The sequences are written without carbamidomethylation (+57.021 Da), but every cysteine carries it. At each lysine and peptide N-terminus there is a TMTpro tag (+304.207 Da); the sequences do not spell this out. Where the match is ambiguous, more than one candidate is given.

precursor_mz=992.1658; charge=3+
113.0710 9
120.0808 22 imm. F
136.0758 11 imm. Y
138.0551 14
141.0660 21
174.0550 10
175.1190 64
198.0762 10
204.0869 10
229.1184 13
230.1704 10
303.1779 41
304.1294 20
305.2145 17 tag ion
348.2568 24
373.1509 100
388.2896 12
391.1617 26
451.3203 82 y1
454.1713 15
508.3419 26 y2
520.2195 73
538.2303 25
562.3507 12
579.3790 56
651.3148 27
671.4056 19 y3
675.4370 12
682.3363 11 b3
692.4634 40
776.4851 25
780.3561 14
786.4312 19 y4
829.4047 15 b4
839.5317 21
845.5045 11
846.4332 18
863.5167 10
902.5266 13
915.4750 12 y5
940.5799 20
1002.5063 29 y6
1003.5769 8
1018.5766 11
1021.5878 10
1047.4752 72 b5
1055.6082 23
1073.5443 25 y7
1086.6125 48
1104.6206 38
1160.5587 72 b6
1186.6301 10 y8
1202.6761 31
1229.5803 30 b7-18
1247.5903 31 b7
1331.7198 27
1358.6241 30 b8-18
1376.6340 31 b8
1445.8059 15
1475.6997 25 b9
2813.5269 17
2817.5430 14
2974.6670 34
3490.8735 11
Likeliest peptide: DFDFW[Dioxidation]LSEVEALLASEDYGK, 90%
Mods: dioxidation on W5
Elemental formula: C124[13C]14H202N24[15N]4O44
Calculated mass: 2973.4781 Da
Mass error: -0.8 ppm
Matched intensity: 36%
Backbone bonds with an ion: 15 of 19
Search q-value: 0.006

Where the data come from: Biological source: Rattus norvegicus. Proteins were subjected to digestion with trypsin. Note that the instrument was Q Exactive HF.